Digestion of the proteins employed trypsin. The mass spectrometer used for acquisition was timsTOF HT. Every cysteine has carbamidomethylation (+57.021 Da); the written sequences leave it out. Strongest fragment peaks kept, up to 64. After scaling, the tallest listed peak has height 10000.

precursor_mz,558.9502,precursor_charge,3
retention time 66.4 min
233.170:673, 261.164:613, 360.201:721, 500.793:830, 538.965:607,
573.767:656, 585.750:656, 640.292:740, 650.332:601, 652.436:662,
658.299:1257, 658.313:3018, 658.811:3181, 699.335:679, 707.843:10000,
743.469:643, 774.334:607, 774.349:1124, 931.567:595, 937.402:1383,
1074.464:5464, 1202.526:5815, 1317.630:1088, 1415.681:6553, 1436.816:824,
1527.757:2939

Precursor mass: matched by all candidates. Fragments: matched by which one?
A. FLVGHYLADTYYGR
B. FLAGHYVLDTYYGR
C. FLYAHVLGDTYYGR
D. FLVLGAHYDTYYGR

D, FLVLGAHYDTYYGR. Matched b and y ions by option: 5 for A, 4 for B, 4 for C and 8 for D.

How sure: near certain
Assignments: b2+ at 261.16, y11++ at 658.31, y11++ isotope at 658.81, y12-NH3++ at 699.34, y12++ at 707.84, y6+ at 774.35, y7+ at 937.40, y8+ at 1074.46, y10+ at 1202.53, y13+ at 1527.76